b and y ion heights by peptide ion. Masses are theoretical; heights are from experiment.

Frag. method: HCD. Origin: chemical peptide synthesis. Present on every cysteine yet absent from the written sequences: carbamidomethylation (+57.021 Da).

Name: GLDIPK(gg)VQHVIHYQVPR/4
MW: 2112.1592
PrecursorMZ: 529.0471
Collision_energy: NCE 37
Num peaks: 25
171.113 460 b(2)
175.119 150 y(1)
186.124 30 y(3) 2+
272.172 210 y(2)
286.140 599 b(3)
371.240 170 y(3)
400.214 500 y(6) 2+
456.756 170 y(7) 2+
496.277 30 b(5)
499.299 300 y(4)
506.290 90 y(8) 2+
539.971 30 y(12) 3+
572.322 999 y(13) 3+
574.820 160 y(9) 2+
638.849 50 y(10) 2+
662.362 859 y(5)
688.383 180 y(11) 2+
799.421 829 y(6)
809.452 230 y(12) 2+
857.979 480 y(13) 2+
912.505 669 y(7)
1011.573 180 y(8)
1148.632 150 y(9)
1276.691 60 y(10)
1375.759 50 y(11)

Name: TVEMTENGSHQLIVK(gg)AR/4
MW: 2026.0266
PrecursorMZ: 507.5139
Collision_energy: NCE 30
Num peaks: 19
175.119 190 y(1)
201.123 729 b(2)
246.156 230 y(2)
294.185 100 y(4) 2+
330.166 200 b(3)
461.206 50 b(4)
488.294 579 y(3)
539.828 140 y(8) 2+
583.344 60 y(9) 2+
587.362 999 y(4)
607.759 70 b(11) 2+
611.854 300 y(10) 2+
668.876 689 y(11) 2+
700.446 320 y(5)
733.397 390 y(12) 2+
783.921 639 y(13) 2+
813.531 180 y(6)
849.441 130 y(14) 2+
941.589 130 y(7)

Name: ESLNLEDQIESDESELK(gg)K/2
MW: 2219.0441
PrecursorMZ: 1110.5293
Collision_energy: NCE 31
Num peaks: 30
147.113 30 y(1)
217.082 90 b(2)
330.166 120 b(3)
389.251 809 y(2)
444.209 320 b(4)
502.335 450 y(3)
557.293 320 b(5)
631.377 140 y(4)
686.336 140 b(6)
710.352 20 y(11) 2+
718.409 330 y(5)
801.362 100 b(7)
832.386 40 y(13) 2+
847.452 280 y(6)
888.929 90 y(14) 2+
929.421 180 b(8)
945.950 130 y(15) 2+
962.479 250 y(7)
1002.492 40 y(16) 2+
1042.505 120 b(9)
1046.008 40 y(17) 2+
1049.511 699 y(8)
1171.548 70 b(10)
1178.554 999 y(9)
1291.638 450 y(10)
1419.696 180 y(11)
1502.649 30 b(13)
1534.723 509 y(12)
1663.766 350 y(13)
1890.893 30 y(15)

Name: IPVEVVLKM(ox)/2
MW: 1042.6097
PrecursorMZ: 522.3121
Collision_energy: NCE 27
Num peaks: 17
166.053 140 y(1)
211.144 100 b(2)
294.148 70 y(2)
310.213 40 b(3)
407.232 50 y(3)
417.244 20 y(7) 2+
439.255 40 b(4)
465.770 999 y(8) 2+
506.301 70 y(4)
538.324 40 b(5)
605.369 90 y(5)
637.392 100 b(6)
734.412 180 y(6)
750.476 40 b(7)
833.480 170 y(7)
878.571 40 b(8)
930.533 140 y(8)

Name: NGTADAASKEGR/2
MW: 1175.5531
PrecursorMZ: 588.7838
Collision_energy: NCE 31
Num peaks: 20
172.072 210 b(2)
175.119 170 y(1)
232.140 320 y(2)
273.119 320 b(3)
344.156 90 b(4)
359.696 190 y(7) 2+
361.183 170 y(3)
417.209 90 y(8) 2+
452.728 310 y(9) 2+
459.183 70 b(5)
489.278 140 y(4)
503.252 450 y(10) 2+
531.762 270 y(11) 2+
576.310 529 y(5)
647.347 649 y(6)
718.384 739 y(7)
816.385 50 b(9)
833.411 849 y(8)
904.448 999 y(9)
1005.496 210 y(10)

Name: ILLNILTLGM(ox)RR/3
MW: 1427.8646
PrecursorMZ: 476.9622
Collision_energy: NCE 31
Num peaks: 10
175.119 50 y(1)
227.175 210 b(2)
375.208 20 y(6) 2+
431.750 50 y(7) 2+
454.302 10 b(4)
488.292 50 y(8) 2+
545.313 260 y(9) 2+
567.386 20 b(5)
601.856 999 y(10) 2+
658.398 440 y(11) 2+

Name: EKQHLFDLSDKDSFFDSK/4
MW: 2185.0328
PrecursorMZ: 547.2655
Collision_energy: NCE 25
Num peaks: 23
147.113 37 y(1)
234.145 999 y(2)
318.677 74 b(5) 2+
449.725 111 b(7) 2+
486.240 74 b(12) 3+
487.235 74 y(8) 2+
496.240 111 y(4)
506.267 74 b(8) 2+
515.251 111 b(13) 3+
523.262 111 b(4)
555.267 74 y(14) 3+
588.264 148 y(10) 2+
607.296 111 b(10) 2+
643.309 74 y(5)
643.639 74 y(16) 3+
644.806 222 y(11) 2+
651.639 555 b(16) 3+
702.320 333 y(12) 2+
730.341 148 y(6)
775.854 370 y(13) 2+
832.396 37 y(14) 2+
845.368 111 y(7)
845.907 37 b(14) 2+

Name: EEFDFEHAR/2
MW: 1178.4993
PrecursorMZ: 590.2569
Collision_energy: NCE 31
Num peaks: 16
175.119 290 y(1)
246.156 370 y(2)
259.092 609 b(2)
330.167 330 y(5) 2+
383.215 659 y(3)
387.680 250 y(6) 2+
406.161 40 b(3)
461.214 739 y(7) 2+
512.258 669 y(4)
521.188 50 b(4)
525.736 130 y(8) 2+
659.326 979 y(5)
668.256 20 b(5)
774.353 969 y(6)
921.421 999 y(7)
934.358 20 b(7)

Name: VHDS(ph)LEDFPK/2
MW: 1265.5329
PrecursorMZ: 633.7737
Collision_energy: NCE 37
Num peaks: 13
147.113 200 y(1)
237.135 539 b(2)
244.166 999 y(2)
352.162 120 b(3)
391.234 280 y(3)
506.261 110 y(4)
584.240 140 y(9) 2+
635.304 50 y(5)
748.388 50 y(6)
761.287 30 b(6)
876.313 110 b(7)
915.386 40 y(7)
1030.413 10 y(8)

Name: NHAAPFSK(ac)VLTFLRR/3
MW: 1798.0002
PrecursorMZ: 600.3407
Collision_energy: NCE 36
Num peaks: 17
175.119 180 y(1)
252.109 460 b(2)
323.146 170 b(3)
394.183 70 b(4)
403.256 20 y(6) 2+
537.843 20 y(8) 2+
581.359 50 y(9) 2+
591.373 20 y(4)
654.893 70 y(10) 2+
692.420 40 y(5)
703.419 959 y(11) 2+
725.337 10 b(7)
738.938 679 y(12) 2+
774.456 999 y(13) 2+
805.504 50 y(6)
895.442 20 b(8)
904.573 30 y(7)

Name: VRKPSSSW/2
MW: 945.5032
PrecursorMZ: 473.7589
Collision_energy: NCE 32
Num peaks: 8
205.097 999 y(1)
256.177 170 b(2)
292.129 729 y(2)
371.714 150 b(7) 2+
384.272 340 b(3)
568.357 180 b(5)
655.389 250 b(6)
742.421 490 b(7)